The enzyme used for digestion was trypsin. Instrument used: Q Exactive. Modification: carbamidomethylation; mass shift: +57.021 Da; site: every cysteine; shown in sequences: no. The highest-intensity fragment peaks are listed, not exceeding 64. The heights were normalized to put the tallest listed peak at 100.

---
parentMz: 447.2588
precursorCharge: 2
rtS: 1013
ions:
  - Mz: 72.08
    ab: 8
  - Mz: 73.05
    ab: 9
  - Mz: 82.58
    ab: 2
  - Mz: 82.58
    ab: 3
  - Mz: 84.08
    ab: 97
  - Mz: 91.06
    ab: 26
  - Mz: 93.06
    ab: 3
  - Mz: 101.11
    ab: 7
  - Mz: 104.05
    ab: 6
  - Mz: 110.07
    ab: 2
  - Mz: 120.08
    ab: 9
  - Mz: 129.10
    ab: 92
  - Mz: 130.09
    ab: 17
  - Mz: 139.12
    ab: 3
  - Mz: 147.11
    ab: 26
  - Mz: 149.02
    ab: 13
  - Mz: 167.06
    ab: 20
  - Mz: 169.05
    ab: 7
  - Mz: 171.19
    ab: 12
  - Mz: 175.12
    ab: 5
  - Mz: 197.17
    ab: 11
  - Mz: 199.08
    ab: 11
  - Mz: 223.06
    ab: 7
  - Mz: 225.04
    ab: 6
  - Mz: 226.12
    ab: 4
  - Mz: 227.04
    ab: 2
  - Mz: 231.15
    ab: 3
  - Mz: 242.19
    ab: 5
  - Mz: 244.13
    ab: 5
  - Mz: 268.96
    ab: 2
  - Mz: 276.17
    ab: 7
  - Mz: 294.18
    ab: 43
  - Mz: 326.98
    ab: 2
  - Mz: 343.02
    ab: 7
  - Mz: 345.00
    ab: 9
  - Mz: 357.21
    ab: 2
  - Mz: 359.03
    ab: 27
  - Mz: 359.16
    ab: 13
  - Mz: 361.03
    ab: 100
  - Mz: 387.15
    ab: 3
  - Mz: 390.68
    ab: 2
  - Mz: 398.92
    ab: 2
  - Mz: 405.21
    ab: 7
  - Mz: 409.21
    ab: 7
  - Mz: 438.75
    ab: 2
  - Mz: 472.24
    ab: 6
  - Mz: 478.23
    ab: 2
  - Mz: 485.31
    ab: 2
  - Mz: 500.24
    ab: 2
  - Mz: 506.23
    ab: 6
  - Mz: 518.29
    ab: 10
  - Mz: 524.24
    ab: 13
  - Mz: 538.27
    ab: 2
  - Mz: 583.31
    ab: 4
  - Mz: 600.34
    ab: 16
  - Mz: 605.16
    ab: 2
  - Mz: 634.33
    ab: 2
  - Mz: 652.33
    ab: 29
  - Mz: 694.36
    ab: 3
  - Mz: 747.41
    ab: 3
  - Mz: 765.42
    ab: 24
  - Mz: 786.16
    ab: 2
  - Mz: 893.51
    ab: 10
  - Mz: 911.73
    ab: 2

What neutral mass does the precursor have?
M = (m/z − 1.00728) × 2 = 892.503 Da.

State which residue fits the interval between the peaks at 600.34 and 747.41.
It works out to 147.07, which fits phenylalanine (F) (residue mass 147.07).

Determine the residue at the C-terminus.
K, that is, lysine.

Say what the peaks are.
84.08 (immonium K-NH3), 129.10 (y1-H2O), 294.18 (y2), 652.33 (y5), 147.11 (y1), 765.42 (y6), 130.09 (y1-NH3), 600.34 (b5), 359.16 (int. KDD), 524.24 (y4), 893.51 (parent), 120.08 (immonium F), 101.11 (a1), 276.17 (y2-H2O), 409.21 (y3), 506.23 (y4-H2O), 472.24 (int. IKDD), 242.19 (b2), 583.31 (b5-NH3), 747.41 (b6), 485.31 (b4), 357.21 (int. IKD), 438.75 (parent-NH3^2), 634.33 (y5-H2O)

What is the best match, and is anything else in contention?
1. KIKDDFK, probability 99%

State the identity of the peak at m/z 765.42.
m/z 765.42 is assigned as y6, that is, the last 6 residues (IKDDFK), charge 1+.

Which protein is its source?
Thioredoxin family protein (FUT82_06380, A0A0B7GQA7, Treponema phagedenis), residues 40 to 46.

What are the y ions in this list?
y1, y2, y3, y4, y5 and y6.